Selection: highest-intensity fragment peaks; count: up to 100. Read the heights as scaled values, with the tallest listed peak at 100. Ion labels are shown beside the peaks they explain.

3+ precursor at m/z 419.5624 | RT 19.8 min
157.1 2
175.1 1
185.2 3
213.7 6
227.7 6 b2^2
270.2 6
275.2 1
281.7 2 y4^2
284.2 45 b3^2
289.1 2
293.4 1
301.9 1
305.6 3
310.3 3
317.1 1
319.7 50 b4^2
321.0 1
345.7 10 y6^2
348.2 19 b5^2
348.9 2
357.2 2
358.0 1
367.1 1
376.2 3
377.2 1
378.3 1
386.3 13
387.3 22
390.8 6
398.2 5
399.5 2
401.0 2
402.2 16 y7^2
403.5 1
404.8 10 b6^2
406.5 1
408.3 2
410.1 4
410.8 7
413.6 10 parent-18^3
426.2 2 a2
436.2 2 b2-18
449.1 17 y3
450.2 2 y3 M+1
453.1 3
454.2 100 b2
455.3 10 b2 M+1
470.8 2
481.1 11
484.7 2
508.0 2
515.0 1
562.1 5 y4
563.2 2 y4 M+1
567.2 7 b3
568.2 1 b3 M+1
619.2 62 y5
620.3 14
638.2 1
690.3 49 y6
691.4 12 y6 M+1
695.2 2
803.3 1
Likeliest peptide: (+229.16)-SHIAGLC(+57.02)NR
How sure: 0.99
PTMs: a TMT 6/10/11-plex tag on the N-terminus and carbamidomethylation on C7
Chemical formula: C49[13C]4H90N17[15N]O15S
Mass error: -0.4 ppm
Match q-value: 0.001
Termini: one end was not made by the enzyme
Order taken from the database: S1-H2, C7-R9

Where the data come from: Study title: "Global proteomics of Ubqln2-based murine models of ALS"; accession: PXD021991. Species listed for the study: Homo sapiens and Mus musculus. Urea lysis, reduction/alkylation, methanol-chloroform precipitation, LysC/trypsin digestion, TMT10-plex labelling, basic-pH reversed-phase fractionation (12 fractions), nanoLC C18 with SPS-MS3 on an Orbitrap Fusion. The sample: material: hippocampus; tmt channels: Ubqln2 knockout and wild type littermates mixed; method: TMT10-plex SPS-MS3, Orbitrap Fusion; fraction: 7. Cleavage enzyme: trypsin. MS2 fragmentation method: CID. Low-resolution MS/MS; allow 0.5 m/z on fragment masses.